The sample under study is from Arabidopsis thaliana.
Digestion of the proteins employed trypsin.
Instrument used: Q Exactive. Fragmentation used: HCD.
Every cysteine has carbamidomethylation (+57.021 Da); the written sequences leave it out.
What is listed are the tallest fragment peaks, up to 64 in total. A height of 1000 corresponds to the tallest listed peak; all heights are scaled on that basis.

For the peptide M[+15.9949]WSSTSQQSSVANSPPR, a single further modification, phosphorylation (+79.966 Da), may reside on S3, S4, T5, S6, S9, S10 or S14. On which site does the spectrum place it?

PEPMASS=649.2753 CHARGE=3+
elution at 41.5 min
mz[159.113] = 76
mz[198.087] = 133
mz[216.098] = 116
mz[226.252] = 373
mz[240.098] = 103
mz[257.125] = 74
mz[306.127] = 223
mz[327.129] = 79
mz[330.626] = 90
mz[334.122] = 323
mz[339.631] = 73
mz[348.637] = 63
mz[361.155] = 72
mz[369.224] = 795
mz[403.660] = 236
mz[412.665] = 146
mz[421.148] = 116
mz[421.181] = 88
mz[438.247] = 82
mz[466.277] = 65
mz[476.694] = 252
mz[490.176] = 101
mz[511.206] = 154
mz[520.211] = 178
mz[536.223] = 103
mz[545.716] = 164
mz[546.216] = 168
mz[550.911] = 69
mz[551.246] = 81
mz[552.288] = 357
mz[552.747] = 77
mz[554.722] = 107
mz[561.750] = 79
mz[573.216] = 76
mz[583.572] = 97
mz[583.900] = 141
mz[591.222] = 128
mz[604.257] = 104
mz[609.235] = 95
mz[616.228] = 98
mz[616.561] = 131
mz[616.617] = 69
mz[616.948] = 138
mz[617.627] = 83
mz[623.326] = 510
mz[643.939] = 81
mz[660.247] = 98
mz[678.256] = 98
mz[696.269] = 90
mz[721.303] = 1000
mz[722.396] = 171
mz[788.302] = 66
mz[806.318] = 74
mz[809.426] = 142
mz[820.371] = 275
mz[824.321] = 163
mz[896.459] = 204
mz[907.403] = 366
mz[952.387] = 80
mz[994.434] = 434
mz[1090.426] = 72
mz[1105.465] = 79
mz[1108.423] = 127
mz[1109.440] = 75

S14 is the site: M[+15.9949]WSSTSQQSSVANS[+79.9663]PPR. The modification must be on S14, not on S10, to fit y4 at 536.223, y6 at 721.303 and y7 at 820.371. The fragment evidence, y6 at 721.303, y7 at 820.371 and y8 at 907.403, agrees with S14 but not with S9. Take y6 at 721.303, y8 at 907.403 and y9 at 994.434: this evidence fits S14 and not S6.

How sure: very strong, 99%
Labelled peaks: 198.087: int. SQ-H2O, 216.098: int. SQ, 257.125: int. QQ, 306.127: a2, 334.122: b2, 361.155: y6 2+, 369.224: y3, 438.247: y4-H3PO4, 490.176: b4-H2O, 536.223: y4, 552.288: y5-H3PO4, 552.747: y10-H2O 2+, 561.750: y10 2+, 591.222: b5-H2O, 609.235: b5, 616.617: prec-H3PO4 3+, 616.948: prec-H3PO4 3+ iso1, 623.326: y6-H3PO4, 678.256: b6-H2O, 696.269: b6, 721.303: y6, 722.396: y7-H3PO4, 806.318: b7-H2O, 809.426: y8-H3PO4, 820.371: y7, 824.321: b7, 896.459: y9-H3PO4, 907.403: y8, 952.387: b8, 994.434: y9, 1105.465: y10-NH3